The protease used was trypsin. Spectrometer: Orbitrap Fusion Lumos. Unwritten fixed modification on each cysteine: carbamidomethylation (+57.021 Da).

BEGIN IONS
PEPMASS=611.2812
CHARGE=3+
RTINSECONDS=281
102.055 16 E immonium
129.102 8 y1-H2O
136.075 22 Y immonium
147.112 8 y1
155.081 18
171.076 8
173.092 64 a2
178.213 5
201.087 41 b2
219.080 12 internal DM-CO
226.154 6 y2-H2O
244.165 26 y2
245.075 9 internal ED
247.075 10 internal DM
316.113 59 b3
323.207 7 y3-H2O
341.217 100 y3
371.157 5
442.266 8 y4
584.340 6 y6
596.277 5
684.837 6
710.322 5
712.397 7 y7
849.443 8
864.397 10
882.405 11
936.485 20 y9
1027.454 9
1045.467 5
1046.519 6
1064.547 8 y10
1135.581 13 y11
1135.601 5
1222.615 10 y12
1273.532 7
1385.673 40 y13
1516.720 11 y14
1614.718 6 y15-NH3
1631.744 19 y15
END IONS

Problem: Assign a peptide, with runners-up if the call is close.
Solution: AEDMYSAQSHQAATPPK
P(correct): 99%

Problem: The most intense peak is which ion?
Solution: m/z 341.217 = y3; the last 3 residues (PPK), charge 1+.

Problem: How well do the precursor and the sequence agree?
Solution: The calculated m/z is 611.2808, so the error is +0.6 ppm.

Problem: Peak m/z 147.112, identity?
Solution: The ion y1 accounts for m/z 147.112: the last residue (K), charge 1+.